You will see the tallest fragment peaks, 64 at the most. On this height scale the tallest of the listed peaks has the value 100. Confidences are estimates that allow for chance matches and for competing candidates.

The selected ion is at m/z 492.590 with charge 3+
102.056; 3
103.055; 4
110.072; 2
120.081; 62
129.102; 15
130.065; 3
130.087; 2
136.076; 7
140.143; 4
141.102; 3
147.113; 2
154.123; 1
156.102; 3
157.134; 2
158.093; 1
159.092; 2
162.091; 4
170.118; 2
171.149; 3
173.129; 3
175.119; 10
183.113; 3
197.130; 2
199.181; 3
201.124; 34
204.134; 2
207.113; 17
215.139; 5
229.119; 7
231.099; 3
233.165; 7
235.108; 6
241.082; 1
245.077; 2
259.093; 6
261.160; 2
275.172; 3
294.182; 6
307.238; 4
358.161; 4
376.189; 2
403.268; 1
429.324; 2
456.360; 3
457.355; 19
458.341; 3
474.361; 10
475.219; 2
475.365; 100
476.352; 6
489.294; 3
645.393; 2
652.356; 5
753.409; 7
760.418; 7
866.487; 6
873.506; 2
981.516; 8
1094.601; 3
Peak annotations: [(175.119, "y(1)"), (489.294, "y(3)"), (652.356, "y(4)"), (753.409, "y(5)"), (866.487, "y(6)"), (981.516, "y(7)"), (1094.601, "y(8)"), (235.108, "b(2)"), (158.093, "y(1)-NH3"), (207.113, "a(2)"), (376.189, "internal FLD"), (120.081, "imm(F)"), (136.076, "imm(Y)"), (159.092, "imm(W)")]
Call: FSFLDLTYWKR
Est. probability: 0.90
Other candidates: n/a
Calculated monoisotopic mass: 1474.7609 Da
From protein: SIN3-HDAC complex-associated factor (SINHCAF, Q9NP50)
Neutral mass: 1474.748 Da
Probably co-isolated: DIEEIIDELKAGK (3+, m/z 491.60): y(1) 147.113, y(2) 204.134, b(2) 229.119, y(3) 275.172, b(3) 358.161, y(4) 403.268, y(6) 645.393, y(7) 760.418, y(8) 873.506

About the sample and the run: Origin (species): Homo sapiens. Sample conditions: material: peripheral blood mononuclear cells; treatment: inflammatory stimulation plus dexamethasone; extract: nuclear proteins; method: Q Exactive LC-MS/MS. Tandem mass spectra were obtained by HCD.